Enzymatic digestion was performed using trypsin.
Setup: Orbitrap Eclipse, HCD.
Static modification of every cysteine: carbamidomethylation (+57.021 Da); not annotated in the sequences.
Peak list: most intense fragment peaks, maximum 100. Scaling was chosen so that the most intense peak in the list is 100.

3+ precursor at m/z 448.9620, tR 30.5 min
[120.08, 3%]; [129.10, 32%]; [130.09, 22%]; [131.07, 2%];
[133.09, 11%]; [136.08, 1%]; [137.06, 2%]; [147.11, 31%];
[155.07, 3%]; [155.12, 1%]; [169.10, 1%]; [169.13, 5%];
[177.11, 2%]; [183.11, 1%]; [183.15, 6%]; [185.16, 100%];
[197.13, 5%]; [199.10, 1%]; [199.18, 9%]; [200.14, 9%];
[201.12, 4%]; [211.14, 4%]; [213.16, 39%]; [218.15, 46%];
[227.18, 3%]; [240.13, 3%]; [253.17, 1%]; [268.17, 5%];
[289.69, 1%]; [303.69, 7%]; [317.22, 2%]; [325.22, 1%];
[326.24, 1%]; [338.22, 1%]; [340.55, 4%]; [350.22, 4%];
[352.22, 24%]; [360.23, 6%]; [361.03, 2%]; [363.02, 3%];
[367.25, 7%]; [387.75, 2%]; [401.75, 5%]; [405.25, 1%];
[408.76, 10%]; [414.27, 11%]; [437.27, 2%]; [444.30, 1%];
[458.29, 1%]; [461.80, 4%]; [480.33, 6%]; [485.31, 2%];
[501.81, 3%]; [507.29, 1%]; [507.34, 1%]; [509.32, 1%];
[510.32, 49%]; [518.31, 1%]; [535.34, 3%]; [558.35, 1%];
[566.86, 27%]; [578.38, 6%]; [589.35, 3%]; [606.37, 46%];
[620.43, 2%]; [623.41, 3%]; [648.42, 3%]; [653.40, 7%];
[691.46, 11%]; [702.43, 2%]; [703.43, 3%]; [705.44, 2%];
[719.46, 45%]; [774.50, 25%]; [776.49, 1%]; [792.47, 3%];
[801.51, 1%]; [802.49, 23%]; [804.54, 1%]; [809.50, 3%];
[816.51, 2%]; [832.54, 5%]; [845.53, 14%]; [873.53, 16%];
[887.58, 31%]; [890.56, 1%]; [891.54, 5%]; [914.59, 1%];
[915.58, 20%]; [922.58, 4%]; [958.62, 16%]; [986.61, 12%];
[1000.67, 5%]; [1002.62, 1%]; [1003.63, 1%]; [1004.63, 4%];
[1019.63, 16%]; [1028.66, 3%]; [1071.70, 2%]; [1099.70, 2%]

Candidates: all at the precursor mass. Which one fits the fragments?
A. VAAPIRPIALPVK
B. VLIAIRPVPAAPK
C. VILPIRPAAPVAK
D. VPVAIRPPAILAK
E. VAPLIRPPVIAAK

C
Ion types: b and y; matched: 4 for A, 8 for B, 17 for C, 5 for D and 4 for E.

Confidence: 99%
Peak annotations: 129.10 is y(1)-H2O, 130.09 is y(1)-NH3, 147.11 is y(1), 169.10 is int. PA, 169.13 is int. PV-CO, 183.15 is int. LP-CO, 185.16 is a(2), 197.13 is int. PV, 199.18 is int. IL-CO, 200.14 is y(2)-H2O, 201.12 is y(2)-NH3, 211.14 is int. LP, 213.16 is b(2), 218.15 is y(2), 227.18 is int. IL, 240.13 is int. PAA, 268.17 is int. APV, 317.22 is y(3), 326.24 is b(3), 340.55 is y(10)^3, 367.25 is int. PIR, 405.25 is y(8)^2, 414.27 is y(4), 461.80 is y(9)^2, 480.33 is int. LPIR, 485.31 is y(5), 501.81 is y(10)-NH3^2, 507.29 is int. PAAPVA, 510.32 is y(10)^2, 535.34 is int. PIRPA, 558.35 is y(11)-NH3^2, 566.86 is y(11)^2, 606.37 is int. PIRPAA, 623.41 is y(12)^2, 653.40 is y(7), 792.47 is y(8)-NH3, 809.50 is y(8), 922.58 is y(9), 1000.67 is a(10), 1019.63 is y(10), 1028.66 is b(10)